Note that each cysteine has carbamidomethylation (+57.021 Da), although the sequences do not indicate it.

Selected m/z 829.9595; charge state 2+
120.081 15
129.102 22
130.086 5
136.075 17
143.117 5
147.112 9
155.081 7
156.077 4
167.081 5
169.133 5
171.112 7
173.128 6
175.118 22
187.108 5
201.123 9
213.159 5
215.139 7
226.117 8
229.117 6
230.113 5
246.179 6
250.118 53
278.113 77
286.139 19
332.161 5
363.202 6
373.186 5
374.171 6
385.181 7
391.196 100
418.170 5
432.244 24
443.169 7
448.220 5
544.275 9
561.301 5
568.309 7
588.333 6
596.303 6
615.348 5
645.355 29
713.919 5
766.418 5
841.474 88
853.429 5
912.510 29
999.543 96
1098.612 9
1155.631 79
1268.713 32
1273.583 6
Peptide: NYLLGVSAPVGGVGEVK, almost certain, 99%
Mods: none; Chemical formula: C75H123N19O23; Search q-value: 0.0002; Measured neutral mass: 1657.904 Da
Peak annotations: y1-H2O = 129.102 | y1-NH3 = 130.086 | imm. Y = 136.075 | internal LG-CO = 143.117 | y1 = 147.112 | internal LG = 171.112 | internal VS = 187.108 | internal EV-CO = 201.123 | internal EV = 229.117 | y2 = 246.179 | a2 = 250.118 | b2 = 278.113 | internal VGE = 286.139 | a3 = 363.202 | b3-H2O = 373.186 | b3-NH3 = 374.171 | b3 = 391.196 | y4 = 432.244 | b5-NH3 = 544.275 | b5 = 561.301 | y6 = 588.333 | y7 = 645.355 | y9 = 841.474 | y10 = 912.510 | y11 = 999.543 | y12 = 1098.612 | y13 = 1155.631 | y14 = 1268.713

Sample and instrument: Digested with trypsin. Measurements were performed with Q Exactive HF as the instrument.